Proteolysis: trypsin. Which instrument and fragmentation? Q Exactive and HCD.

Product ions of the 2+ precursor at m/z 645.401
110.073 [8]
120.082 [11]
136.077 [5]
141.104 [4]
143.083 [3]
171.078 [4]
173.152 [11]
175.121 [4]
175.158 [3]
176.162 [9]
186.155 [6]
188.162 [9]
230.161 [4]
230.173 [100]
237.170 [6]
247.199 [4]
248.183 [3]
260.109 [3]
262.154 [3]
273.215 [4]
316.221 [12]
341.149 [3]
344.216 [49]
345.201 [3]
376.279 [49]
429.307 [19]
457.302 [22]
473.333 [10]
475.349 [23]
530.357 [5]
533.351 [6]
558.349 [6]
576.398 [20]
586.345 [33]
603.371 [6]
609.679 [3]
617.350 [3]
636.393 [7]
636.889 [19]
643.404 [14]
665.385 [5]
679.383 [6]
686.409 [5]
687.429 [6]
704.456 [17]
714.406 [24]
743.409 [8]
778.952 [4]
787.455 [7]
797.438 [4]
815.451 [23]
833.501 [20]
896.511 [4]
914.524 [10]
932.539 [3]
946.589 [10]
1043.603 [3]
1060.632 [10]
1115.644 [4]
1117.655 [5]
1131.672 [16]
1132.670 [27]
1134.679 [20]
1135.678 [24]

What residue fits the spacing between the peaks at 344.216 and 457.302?
A residue mass of 113.084, that of leucine or isoleucine (L/I), matches the observed gap of 113.086.

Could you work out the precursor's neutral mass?
1288.787 Da, which is the difference m/z − 1.00728 multiplied by 2.

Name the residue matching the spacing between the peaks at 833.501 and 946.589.
They sit 113.088 apart, and that matches leucine or isoleucine (L/I) (residue mass 113.084).

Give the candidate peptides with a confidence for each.
[TMT6plex]-NLEQTVK[TMT6plex] (very high, 99%)

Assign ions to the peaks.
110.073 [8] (unassigned)
120.082 [11] (unassigned)
136.077 [5] (unassigned)
141.104 [4] (unassigned)
143.083 [3] (unassigned)
171.078 [4] (unassigned)
173.152 [11] (unassigned)
175.121 [4] (unassigned)
175.158 [3] (unassigned)
176.162 [9] (unassigned)
186.155 [6] (unassigned)
188.162 [9] (unassigned)
230.161 [4] (unassigned)
230.173 [100] (tag ion)
237.170 [6] (unassigned)
247.199 [4] (unassigned)
248.183 [3] (unassigned)
260.109 [3] (unassigned)
262.154 [3] (unassigned)
273.215 [4] (unassigned)
316.221 [12] (a1+)
341.149 [3] (unassigned)
344.216 [49] (b1+)
345.201 [3] (unassigned)
376.279 [49] (y1+)
429.307 [19] (a2+)
457.302 [22] (b2+)
473.333 [10] (unassigned)
475.349 [23] (y2+)
530.357 [5] (unassigned)
533.351 [6] (unassigned)
558.349 [6] (a3+)
576.398 [20] (y3+)
586.345 [33] (b3+)
603.371 [6] (unassigned)
609.679 [3] (unassigned)
617.350 [3] (unassigned)
636.393 [7] (prec-H2O++)
636.889 [19] (prec-NH3++)
643.404 [14] (unassigned)
665.385 [5] (unassigned)
679.383 [6] (unassigned)
686.409 [5] (a4+)
687.429 [6] (y4-NH3+)
704.456 [17] (y4+)
714.406 [24] (b4+)
743.409 [8] (unassigned)
778.952 [4] (unassigned)
787.455 [7] (a5+)
797.438 [4] (b5-H2O+)
815.451 [23] (b5+)
833.501 [20] (y5+)
896.511 [4] (b6-H2O+)
914.524 [10] (b6+)
932.539 [3] (unassigned)
946.589 [10] (y6+)
1043.603 [3] (unassigned)
1060.632 [10] (unassigned)
1115.644 [4] (unassigned)
1117.655 [5] (unassigned)
1131.672 [16] (unassigned)
1132.670 [27] (unassigned)
1134.679 [20] (unassigned)
1135.678 [24] (unassigned)

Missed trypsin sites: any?
None present.